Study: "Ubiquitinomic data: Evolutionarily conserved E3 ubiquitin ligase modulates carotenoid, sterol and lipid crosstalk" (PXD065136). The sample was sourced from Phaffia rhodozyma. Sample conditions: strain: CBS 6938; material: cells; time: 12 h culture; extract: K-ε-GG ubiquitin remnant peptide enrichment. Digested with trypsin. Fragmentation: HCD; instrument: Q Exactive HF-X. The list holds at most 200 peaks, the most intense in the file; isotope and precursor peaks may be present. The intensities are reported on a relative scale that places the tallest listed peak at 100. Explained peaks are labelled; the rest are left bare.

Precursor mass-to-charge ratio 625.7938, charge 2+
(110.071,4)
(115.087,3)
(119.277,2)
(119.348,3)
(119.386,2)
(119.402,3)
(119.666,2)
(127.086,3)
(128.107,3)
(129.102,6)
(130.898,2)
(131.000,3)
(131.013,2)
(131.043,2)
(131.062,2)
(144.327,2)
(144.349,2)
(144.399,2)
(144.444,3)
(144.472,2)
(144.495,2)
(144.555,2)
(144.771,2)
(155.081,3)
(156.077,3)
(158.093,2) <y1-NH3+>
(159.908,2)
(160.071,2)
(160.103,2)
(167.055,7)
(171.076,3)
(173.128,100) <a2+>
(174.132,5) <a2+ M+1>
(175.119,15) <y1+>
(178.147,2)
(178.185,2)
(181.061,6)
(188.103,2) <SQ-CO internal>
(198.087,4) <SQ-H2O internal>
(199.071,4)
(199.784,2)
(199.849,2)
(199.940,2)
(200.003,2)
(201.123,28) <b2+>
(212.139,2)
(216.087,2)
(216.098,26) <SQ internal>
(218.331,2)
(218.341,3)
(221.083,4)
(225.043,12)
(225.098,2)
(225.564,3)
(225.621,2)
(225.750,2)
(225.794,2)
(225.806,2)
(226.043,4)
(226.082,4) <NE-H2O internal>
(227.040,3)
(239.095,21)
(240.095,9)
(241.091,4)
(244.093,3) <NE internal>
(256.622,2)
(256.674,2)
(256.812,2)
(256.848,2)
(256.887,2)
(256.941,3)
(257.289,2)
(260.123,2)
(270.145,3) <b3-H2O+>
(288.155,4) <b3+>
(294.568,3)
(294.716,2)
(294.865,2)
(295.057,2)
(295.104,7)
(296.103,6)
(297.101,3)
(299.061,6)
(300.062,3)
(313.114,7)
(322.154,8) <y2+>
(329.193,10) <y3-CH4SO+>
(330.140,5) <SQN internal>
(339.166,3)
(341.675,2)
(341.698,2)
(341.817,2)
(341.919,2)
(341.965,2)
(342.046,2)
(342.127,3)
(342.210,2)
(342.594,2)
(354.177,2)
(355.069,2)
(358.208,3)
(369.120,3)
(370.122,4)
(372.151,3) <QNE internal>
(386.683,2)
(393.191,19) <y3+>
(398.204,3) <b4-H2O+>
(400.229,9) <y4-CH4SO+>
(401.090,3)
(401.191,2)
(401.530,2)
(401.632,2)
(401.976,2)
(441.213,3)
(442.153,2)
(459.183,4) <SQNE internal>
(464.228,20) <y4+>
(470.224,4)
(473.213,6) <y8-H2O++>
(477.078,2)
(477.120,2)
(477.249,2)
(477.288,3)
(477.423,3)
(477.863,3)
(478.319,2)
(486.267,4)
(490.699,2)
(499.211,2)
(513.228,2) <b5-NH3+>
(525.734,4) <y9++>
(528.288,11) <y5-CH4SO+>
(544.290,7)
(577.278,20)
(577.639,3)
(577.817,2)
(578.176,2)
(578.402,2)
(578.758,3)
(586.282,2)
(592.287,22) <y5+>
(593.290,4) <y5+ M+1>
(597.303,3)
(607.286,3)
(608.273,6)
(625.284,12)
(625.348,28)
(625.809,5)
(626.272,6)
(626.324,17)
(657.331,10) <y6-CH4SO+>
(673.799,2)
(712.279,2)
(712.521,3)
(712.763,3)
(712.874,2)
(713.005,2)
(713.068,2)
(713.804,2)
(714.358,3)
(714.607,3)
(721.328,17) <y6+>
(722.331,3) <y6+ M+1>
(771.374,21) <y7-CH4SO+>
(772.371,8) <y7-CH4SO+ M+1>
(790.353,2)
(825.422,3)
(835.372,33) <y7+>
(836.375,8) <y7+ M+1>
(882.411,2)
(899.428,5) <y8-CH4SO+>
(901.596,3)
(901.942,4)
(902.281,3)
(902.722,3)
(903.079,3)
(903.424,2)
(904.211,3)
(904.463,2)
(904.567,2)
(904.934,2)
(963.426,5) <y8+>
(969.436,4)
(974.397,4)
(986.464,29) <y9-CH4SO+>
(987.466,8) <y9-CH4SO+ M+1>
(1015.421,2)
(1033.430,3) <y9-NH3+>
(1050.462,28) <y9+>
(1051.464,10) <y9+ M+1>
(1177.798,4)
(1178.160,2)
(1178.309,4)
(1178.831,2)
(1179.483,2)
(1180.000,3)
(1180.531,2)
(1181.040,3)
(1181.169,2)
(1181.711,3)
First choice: SISQNEQAAM(ox)R - secure
Calculated monoisotopic mass: 1249.5721 Da
Error: +0.8 ppm
Cleavages seen: 9 of 10
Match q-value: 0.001
Observed mass: 1249.573 Da
Specificity: one end was not made by the enzyme
Order not shown by the fragments: S1-I2